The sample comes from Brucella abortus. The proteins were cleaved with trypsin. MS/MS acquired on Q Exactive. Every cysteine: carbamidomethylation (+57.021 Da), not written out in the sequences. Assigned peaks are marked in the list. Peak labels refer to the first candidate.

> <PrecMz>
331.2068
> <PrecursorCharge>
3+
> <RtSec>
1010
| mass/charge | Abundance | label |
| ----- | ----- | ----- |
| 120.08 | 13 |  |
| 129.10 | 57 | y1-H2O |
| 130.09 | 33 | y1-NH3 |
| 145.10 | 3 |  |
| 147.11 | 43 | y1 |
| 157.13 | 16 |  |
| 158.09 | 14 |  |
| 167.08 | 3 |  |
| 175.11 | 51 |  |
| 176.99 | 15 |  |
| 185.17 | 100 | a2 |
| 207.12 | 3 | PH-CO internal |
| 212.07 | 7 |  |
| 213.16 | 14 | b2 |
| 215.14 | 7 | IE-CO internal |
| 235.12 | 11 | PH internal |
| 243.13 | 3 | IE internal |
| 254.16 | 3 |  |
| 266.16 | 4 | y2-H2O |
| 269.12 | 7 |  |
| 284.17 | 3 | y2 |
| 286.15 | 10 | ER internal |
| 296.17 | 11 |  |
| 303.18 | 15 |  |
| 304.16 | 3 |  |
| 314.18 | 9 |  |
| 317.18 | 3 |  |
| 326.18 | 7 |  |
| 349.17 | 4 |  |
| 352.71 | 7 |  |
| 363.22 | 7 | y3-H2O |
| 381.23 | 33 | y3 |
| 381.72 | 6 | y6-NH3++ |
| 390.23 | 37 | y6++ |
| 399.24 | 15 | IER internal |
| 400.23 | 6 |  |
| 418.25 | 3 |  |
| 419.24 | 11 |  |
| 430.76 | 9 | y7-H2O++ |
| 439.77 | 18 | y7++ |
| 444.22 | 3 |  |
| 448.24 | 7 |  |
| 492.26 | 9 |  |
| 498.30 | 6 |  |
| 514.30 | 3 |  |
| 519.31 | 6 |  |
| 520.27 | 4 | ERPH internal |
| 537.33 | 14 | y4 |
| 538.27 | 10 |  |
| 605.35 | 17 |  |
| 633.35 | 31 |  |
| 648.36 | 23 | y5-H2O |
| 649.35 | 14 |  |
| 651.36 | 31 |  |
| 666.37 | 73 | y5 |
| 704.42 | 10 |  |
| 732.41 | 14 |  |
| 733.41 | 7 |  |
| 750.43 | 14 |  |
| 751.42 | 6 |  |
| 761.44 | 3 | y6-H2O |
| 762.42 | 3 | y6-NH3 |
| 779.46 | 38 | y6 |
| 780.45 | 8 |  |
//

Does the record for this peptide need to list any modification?
None.

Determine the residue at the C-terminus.
That is lysine (K).

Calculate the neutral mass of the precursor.
Result 990.599 Da; calc: (m/z − 1.00728) × 3.

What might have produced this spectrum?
{"IVIERPHK": 0.99}

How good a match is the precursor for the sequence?
theoretical_mz=331.2064; error=+1.1 ppm.